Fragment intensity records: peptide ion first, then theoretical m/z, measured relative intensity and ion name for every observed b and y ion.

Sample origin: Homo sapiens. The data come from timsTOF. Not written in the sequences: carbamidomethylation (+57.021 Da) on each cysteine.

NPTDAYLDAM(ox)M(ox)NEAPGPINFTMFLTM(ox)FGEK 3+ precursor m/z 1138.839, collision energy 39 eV
428.178 = 613 b4
728.328 = 787 y6
775.362 = 583 b7
841.412 = 190 y7
890.389 = 766 b8
923.449 = 999 y16^2+
961.426 = 656 b9
988.481 = 241 y8
1119.521 = 241 y9
1320.578 = 715 y23^2+
1367.637 = 335 y11
1377.120 = 474 y24^2+
1481.680 = 467 y12
1498.583 = 270 b13
1569.620 = 190 b14

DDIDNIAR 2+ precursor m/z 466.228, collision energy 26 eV
359.240 = 518 y3
459.172 = 384 b4
473.283 = 231 y4
588.310 = 999 y5
686.299 = 328 b6
701.394 = 666 y6

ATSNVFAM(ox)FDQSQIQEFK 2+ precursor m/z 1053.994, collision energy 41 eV
294.181 = 297 y2
374.167 = 376 b4
423.224 = 380 y3
473.235 = 677 b5
551.282 = 999 y4
620.304 = 685 b6
664.366 = 606 y5
691.341 = 481 b7
792.425 = 226 y6
838.376 = 389 b8
879.457 = 339 y7
985.445 = 222 b9
1007.516 = 176 y8
1100.472 = 251 b10
1122.543 = 284 y9
1228.530 = 623 b11
1269.611 = 251 y10
1315.562 = 150 b12
1416.646 = 167 y11
1487.683 = 171 y12
1556.705 = 242 b14
1634.752 = 339 y13
1684.764 = 176 b15

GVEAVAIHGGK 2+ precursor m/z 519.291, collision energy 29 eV
286.140 = 550 b3
357.177 = 290 b4
398.215 = 229 y4
511.299 = 449 y5
527.282 = 377 b6
582.336 = 209 y6
640.366 = 56 b7
681.404 = 352 y7
752.441 = 336 y8
881.484 = 999 y9

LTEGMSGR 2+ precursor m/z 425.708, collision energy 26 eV
215.139 = 838 b2
319.172 = 635 y3
450.213 = 660 y4
507.234 = 550 y5
619.276 = 330 b6
636.277 = 999 y6
737.325 = 889 y7

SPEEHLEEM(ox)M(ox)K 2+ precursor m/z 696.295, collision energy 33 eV
443.177 = 812 b4
570.226 = 714 y4
580.236 = 410 b5
693.320 = 705 b6
699.269 = 651 y5
812.353 = 464 y6
822.363 = 767 b7
949.412 = 312 y7
951.405 = 999 b8
1078.454 = 384 y8

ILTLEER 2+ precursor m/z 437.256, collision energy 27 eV
304.162 = 246 y2
328.223 = 274 b3
433.204 = 410 y3
546.288 = 315 y4
647.336 = 999 y5
760.420 = 566 y6

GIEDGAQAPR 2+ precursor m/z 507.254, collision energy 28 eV
272.172 = 668 y2
343.209 = 541 y3
471.267 = 999 y4
542.305 = 819 y5
543.241 = 626 b6
599.326 = 578 y6
671.299 = 614 b7
714.353 = 457 y7
843.396 = 355 y8

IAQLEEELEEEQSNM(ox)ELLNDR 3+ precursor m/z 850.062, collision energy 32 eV
404.189 = 715 y3
554.259 = 683 y9^2+
555.314 = 589 b5
630.357 = 683 y5
684.356 = 599 b6
813.399 = 515 b7
1055.526 = 999 b9
1107.510 = 579 y9
1182.529 = 820 y19^2+

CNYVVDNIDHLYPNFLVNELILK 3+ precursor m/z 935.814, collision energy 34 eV
260.197 = 484 y2
373.281 = 560 y3
438.144 = 757 b3
537.213 = 553 b4
615.408 = 492 y5
636.281 = 439 b5
650.387 = 719 y11^2+
672.306 = 779 b11^2+
729.451 = 795 y6
751.308 = 726 b6
753.838 = 492 b12^2+
828.519 = 598 y7
859.386 = 757 b14^2+
932.920 = 696 b15^2+
941.603 = 522 y8
978.435 = 590 b8
989.462 = 833 b16^2+
1028.067 = 840 y17^2+
1085.581 = 923 y18^2+
1088.671 = 628 y9
1135.115 = 999 y19^2+
1184.649 = 605 y20^2+
1217.081 = 394 b20^2+
1266.181 = 545 y21^2+
1299.767 = 356 y11
1343.605 = 447 b11
1506.668 = 394 b12

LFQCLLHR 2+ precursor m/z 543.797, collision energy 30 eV
312.178 = 339 y2
425.262 = 383 y3
538.346 = 848 y4
549.249 = 220 b4
662.333 = 371 b5
698.377 = 999 y5
826.435 = 718 y6
912.476 = 236 b7
973.504 = 306 y7